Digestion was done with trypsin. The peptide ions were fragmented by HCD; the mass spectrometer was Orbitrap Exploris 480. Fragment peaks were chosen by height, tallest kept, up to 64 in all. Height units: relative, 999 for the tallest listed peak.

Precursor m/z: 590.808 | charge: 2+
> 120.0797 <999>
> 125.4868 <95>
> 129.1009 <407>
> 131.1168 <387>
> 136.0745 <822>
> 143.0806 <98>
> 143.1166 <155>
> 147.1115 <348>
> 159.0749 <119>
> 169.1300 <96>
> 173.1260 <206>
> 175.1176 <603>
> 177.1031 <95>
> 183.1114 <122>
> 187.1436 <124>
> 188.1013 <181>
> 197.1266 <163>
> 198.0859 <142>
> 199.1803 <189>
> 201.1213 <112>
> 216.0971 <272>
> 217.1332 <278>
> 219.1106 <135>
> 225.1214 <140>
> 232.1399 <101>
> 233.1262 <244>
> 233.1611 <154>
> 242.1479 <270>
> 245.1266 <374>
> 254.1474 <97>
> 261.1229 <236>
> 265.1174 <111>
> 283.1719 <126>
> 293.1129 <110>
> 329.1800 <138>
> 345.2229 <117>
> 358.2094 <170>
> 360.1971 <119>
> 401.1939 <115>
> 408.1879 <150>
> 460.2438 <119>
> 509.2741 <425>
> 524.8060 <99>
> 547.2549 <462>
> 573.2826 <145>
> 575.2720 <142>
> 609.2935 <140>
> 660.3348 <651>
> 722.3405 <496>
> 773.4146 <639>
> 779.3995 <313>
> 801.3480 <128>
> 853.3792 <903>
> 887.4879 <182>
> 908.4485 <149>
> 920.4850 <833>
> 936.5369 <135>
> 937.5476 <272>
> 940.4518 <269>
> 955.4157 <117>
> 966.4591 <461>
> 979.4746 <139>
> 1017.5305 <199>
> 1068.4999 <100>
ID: YPFLLSNGNR
Confidence: very strong
Not ruled out: nothing close
Formula: C54H81N15O15; Calculated monoisotopic mass: 1179.6037 Da; Bond coverage: 6 of 9; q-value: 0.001
Peak labels:
175.1176,y1
547.2549,y5
660.3348,y6
773.4146,y7
920.4850,y8
1017.5305,y9
509.2741,y9(2+)
261.1229,b2
408.1879,b3
233.1262,a2
358.2094,internal PFL
120.0797,immonium F
136.0745,immonium Y